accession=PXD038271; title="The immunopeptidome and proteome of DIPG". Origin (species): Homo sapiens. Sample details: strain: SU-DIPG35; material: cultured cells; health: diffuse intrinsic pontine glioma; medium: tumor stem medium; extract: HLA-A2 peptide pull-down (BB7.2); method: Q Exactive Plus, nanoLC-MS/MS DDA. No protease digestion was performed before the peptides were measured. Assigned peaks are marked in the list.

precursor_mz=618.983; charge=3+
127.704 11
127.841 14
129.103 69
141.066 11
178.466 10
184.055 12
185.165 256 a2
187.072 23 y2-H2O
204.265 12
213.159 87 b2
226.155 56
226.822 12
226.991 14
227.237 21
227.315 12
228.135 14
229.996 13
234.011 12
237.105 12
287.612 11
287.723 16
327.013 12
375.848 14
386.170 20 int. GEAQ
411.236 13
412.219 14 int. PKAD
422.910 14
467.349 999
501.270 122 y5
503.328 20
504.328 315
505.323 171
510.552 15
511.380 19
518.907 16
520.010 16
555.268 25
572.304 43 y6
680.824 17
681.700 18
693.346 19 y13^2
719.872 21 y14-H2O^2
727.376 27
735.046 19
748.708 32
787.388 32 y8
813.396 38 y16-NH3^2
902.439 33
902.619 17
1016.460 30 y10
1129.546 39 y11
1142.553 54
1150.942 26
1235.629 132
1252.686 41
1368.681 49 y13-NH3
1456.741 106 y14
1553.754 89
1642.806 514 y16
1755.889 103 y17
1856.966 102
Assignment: VLGEAQKLNDSQAPKADA
Conf.: confident
PTMs: none
Formula: C78H131N23O29
Backbone bonds with an ion: 9 of 17
Protein: Immunoglobulin G-binding protein A (spa, P38507)
Protein positions: 78-95
Precursor neutral mass: 1853.927 Da